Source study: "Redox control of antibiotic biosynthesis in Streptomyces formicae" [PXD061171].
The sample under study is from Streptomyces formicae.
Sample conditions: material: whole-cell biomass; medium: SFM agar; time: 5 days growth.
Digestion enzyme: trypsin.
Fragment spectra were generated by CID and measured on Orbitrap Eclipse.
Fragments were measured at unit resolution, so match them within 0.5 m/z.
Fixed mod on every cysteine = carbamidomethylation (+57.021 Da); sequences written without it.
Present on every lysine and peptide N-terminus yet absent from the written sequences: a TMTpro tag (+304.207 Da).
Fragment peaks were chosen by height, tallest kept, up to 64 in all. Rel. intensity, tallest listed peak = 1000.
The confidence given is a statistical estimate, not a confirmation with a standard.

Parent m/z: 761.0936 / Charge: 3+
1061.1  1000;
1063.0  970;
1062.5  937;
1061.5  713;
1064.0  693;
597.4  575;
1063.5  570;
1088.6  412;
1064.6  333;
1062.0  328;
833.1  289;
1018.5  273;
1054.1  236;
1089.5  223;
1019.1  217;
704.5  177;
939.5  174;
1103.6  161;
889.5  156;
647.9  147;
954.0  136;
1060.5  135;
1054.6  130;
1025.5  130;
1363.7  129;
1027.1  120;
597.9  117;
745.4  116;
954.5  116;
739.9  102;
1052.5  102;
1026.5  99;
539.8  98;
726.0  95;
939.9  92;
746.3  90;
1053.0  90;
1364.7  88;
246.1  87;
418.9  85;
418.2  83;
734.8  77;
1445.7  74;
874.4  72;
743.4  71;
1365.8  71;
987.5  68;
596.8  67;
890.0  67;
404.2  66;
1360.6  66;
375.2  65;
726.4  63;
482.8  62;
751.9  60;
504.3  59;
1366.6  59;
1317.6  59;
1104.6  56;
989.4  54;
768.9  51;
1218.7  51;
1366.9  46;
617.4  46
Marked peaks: y2 +AR at 246.1 | y3 +E at 375.2 | y4 +E at 504.3 | y5 +L at 617.4 | y6 +Q at 745.4 | y7 +E at 874.4 | y8 +L at 987.5 | y9 +T at 1088.6 | y11 +ND at 1317.6 | y13 +GA at 1445.7 | y14^2+ +K at 939.5 | b1 +V at 404.2 | b2^2+ +K at 418.9 | b4^2+ +GA at 482.8 | b5^2+ +N at 539.8 | b6^2+ +D at 597.4 | b7^2+ +T at 647.9 | b8^2+ +L at 704.5 | b9^2+ +E at 768.9 | b10^2+ +Q at 833.1 | b11^2+ +L at 889.5 | b12^2+ +E at 954.0 | b13^2+ +E at 1018.5 | b14^2+ +A at 1054.1 | y9 isotope at 1089.5
Peptide: VKGANDTLEQLEEAR 99%
PTMs: only the fixed ones
Chemical formula: C85[13C]14H167N23[15N]4O33
Calculated mass: 2280.2571 Da
Error: +0.8 ppm
Cleavages seen: 13 of 14
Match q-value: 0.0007
Protein match: Superoxide dismutase (KY5_2762, A0A291Q7L3)
Residues: 37-51
Taxon: Streptomyces formicae
Specificity: one end was not made by the enzyme